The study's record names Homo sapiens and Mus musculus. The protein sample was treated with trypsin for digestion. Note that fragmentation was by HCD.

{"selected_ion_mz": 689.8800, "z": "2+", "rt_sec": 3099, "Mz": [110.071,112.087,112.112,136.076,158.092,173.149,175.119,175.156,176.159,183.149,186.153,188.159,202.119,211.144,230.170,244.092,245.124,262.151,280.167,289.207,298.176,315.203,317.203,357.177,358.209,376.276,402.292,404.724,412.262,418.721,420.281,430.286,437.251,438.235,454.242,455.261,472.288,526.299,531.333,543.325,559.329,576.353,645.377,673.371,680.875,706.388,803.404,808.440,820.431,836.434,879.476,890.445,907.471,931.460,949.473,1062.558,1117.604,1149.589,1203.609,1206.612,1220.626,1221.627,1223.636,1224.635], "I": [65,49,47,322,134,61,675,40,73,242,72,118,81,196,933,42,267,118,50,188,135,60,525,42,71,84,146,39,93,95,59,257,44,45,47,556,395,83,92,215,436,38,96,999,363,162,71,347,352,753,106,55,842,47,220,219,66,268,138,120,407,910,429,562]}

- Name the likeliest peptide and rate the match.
  * [TMT6plex]-SLENYAPLSR (high, 99%)

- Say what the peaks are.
  175.119 (y1); 262.151 (y2); 472.288 (y4); 543.325 (y5); 706.388 (y6); 820.431 (y7); 949.473 (y8); 1062.558 (y9); 317.203 (b1); 430.286 (b2); 559.329 (b3); 673.371 (b4); 836.434 (b5); 907.471 (b6); 1117.604 (b8); 158.092 (y1-NH3); 245.124 (y2-NH3); 358.209 (y3-NH3); 455.261 (y4-NH3); 526.299 (y5-NH3); 803.404 (y7-NH3); 931.460 (y8-H2O); 890.445 (b6-NH3); 289.207 (a1); 402.292 (a2); 531.333 (a3); 645.377 (a4); 808.440 (a5); 879.476 (a6); 680.875 (precursor-H2O++); 183.149 (internal PL-CO); 211.144 (internal PL); 244.092 (internal EN); 280.167 (internal PLS-H2O); 298.176 (internal PLS); 357.177 (internal LEN); 112.087 (immonium R-NH3); 136.076 (immonium Y); 230.170 (intact tag)

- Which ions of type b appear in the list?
  b1, b2, b3, b4, b5, b6 and b8.

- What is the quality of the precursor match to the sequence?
  Calc. m/z 689.8800, error -0.1 ppm.

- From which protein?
  Cytochrome b-c1 complex subunit 2, mitochondrial (Uqcrc2, Q9DB77, Mus musculus), residues 51 to 60.